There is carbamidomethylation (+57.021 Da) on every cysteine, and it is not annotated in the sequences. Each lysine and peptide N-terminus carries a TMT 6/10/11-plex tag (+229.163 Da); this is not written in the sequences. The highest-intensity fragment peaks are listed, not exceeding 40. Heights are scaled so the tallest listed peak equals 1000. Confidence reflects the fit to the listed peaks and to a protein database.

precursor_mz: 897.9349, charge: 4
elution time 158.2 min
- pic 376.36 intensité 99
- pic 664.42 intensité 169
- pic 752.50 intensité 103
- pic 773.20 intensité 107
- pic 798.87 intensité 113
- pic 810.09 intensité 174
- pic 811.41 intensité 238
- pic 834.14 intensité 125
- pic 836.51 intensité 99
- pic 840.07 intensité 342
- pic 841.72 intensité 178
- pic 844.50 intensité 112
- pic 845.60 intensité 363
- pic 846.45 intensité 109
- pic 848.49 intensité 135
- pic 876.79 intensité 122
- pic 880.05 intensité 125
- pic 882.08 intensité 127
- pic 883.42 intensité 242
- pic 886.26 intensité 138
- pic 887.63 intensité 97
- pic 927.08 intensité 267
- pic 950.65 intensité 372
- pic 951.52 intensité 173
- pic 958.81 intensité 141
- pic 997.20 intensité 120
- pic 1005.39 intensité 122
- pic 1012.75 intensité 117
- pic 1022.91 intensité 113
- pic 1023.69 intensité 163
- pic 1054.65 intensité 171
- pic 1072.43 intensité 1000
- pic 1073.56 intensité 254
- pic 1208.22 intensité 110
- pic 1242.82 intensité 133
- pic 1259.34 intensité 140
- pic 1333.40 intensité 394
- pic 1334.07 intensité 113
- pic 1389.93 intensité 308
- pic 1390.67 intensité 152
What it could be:
- LQDEELDPEFVQQVADFCSYIFSNSK with a sodium ion in place of a proton (+21.982 Da); the site is not settled: 40%
Explained peaks:
376.36  y_1
664.42  y_4
810.09  y_11^2+
811.41  y_5
844.50  b_5
845.60  y_12^2+
950.65  b_14^2+
958.81  y_14^2+
1022.91  y_15^2+
1054.65  b_16^2+
1072.43  b_7 or y_16^2+
1208.22  b_18^2+
1242.82  b_19-H2O^2+
1259.34  y_19^2+
1333.40  b_20^2+
1389.93  b_21^2+

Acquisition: The sample was obtained from Homo sapiens. For digestion, trypsin was used. MS/MS on Orbitrap Fusion Lumos, fragmentation by CID. MS2 resolution: low (0.5 m/z tolerance).